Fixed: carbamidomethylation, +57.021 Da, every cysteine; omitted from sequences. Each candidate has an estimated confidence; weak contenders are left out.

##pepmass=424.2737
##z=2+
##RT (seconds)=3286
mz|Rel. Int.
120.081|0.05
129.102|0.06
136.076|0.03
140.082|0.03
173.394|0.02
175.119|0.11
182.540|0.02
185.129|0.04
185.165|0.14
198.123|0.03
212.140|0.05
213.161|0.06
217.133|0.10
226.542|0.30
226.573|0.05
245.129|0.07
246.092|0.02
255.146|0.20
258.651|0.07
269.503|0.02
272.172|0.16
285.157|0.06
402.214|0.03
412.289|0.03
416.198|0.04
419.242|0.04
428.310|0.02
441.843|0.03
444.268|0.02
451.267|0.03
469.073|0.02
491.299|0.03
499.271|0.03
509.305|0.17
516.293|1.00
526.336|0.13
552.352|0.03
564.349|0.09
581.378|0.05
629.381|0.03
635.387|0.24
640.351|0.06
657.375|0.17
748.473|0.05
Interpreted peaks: 136.076 is Imm-Y | 175.119 is y1 | 185.165 is a2 | 213.161 is b2 | 451.267 is y3 | 564.349 is y4 | 635.387 is y5 | 748.473 is y6
Candidate sequences:
1. VLAILYR | 0.98
PTMs: none
Precursor error: +0.1 ppm
Bond coverage: 5 of 6
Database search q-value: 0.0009
Further peaks fit a co-eluting peptide: KLAVNMVPFPR/3 at m/z 424.58, with 272.172 is y2 | 412.289 is b4 | 419.242 is y3 | 516.293 is y4 | 526.336 is b5 | 657.375 is b6

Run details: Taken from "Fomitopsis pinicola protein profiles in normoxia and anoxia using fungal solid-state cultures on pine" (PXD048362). The sample was sourced from Fomitopsis pinicola. The enzyme used for digestion was trypsin. What were the spectra measured on? Orbitrap Exploris 480.